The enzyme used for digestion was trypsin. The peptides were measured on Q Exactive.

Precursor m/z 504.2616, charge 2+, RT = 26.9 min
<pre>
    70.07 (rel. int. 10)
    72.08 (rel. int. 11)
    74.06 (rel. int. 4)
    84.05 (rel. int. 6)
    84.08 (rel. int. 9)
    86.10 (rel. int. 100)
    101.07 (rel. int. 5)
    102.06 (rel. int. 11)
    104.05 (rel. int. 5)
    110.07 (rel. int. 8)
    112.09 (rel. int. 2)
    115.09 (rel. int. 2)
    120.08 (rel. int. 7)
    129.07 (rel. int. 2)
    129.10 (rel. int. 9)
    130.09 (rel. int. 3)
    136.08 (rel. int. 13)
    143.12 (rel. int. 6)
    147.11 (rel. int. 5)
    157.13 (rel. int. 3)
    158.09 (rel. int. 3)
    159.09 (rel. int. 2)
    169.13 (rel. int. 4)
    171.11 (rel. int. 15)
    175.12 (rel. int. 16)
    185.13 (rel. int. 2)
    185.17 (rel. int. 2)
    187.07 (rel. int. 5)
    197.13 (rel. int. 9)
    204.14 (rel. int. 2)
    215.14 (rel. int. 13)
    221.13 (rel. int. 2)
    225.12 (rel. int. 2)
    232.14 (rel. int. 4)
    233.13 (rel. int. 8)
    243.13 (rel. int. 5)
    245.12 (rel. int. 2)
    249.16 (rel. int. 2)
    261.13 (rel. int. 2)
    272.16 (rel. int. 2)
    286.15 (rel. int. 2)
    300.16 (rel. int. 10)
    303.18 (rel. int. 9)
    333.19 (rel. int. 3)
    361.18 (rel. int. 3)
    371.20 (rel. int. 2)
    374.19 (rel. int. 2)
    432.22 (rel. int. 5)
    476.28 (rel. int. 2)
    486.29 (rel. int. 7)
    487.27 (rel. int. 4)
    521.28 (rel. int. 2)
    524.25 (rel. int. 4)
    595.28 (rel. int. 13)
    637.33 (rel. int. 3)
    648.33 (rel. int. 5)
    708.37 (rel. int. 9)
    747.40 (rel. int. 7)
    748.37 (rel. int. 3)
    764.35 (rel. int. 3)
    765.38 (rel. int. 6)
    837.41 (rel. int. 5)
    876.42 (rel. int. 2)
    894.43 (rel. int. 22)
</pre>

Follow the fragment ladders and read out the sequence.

From precursor m/z 504.2616 and charge 2+, the neutral mass comes to 1006.509 Da.

y fragments, read from the C-terminus, starting with one water and one proton (19.018):
y1 175.12: +156.10 = R
y2 303.18: +128.06 = Q
y3 432.22: +129.04 = E
y4 595.28: +163.06 = Y
y5 708.37: +113.09 = L/I
y6 837.41: +129.04 = E
y7 894.43: +57.02 = G
Spacing between the final y ion and MH+: 113.09 = L/I

Stepping through the b ions from the N-terminus, beginning from a proton (1.007):
b2 171.11: +170.10 = a gap that fits A + V, or G + L/I (order open)
b3 300.16: +129.05 = E

The spectrum is assigned to IGELYEQR, calculated mass 1006.508 Da. The steps do not tell L from I, so the letters chosen there are not shown by the ladders.

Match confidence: almost certain
Fragment matches: {"immonium E-H2O": 84.05, "immonium L/I": 86.10, "immonium Q": 101.07, "immonium E": 102.06, "immonium R-NH3": 112.09, "immonium Y": 136.08, "a2": 143.12, "y1-NH3": 158.09, "b2": 171.11, "y1": 175.12, "internal GE": 187.07, "internal EL-CO": 215.14, "internal EL-H2O": 225.12, "internal EL": 243.13, "a3": 272.16, "y2-NH3": 286.15, "b3": 300.16, "y2": 303.18, "y3": 432.22, "y4": 595.28, "y5": 708.37, "y6": 837.41, "y7-H2O": 876.42, "y7": 894.43}